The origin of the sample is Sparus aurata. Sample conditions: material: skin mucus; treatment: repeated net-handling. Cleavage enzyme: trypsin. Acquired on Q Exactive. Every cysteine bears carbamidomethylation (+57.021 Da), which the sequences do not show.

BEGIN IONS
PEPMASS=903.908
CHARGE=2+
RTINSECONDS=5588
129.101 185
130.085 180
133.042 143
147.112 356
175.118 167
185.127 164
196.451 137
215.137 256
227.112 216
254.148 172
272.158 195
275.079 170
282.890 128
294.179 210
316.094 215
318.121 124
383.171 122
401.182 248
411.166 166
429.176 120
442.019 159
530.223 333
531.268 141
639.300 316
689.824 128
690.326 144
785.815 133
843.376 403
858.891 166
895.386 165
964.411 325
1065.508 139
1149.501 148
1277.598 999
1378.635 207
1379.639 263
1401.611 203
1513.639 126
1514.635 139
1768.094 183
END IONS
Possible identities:
#1 (+42.01)-ASRLEEDLCCPVCR - toss-up
Measured neutral mass: 1805.801 Da
Peak identities: b7 (843.376), y7 (964.411), y1 (175.118), parent-NH3^2+ (895.386), imm C(cam) (133.042), y4 (531.268), y2-NH3 (318.121)